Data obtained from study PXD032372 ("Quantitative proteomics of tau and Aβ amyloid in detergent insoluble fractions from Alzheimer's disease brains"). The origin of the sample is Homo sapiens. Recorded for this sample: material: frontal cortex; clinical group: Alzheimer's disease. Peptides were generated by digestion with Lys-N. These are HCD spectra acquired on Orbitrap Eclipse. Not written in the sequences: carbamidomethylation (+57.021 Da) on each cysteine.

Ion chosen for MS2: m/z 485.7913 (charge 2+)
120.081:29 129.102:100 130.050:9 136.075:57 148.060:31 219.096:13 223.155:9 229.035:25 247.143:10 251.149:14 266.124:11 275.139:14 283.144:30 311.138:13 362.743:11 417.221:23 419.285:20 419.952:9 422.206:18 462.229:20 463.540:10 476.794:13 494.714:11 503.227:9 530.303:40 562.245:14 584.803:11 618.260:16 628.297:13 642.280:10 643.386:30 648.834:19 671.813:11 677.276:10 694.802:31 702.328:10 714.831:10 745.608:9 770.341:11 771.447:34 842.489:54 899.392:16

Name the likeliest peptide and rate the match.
{"KAQILAGGRG": "confident"}

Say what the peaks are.
mz,ion
417.221,y5
530.303,y6
643.386,y7
771.447,y8
842.489,y9
476.794,p-H2O²⁺

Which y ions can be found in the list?
y5, y6, y7, y8 and y9.

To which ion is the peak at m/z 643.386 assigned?
The peak at m/z 643.386 is the ion y7, which here means the last 7 residues (ILAGGRG), charge 1+.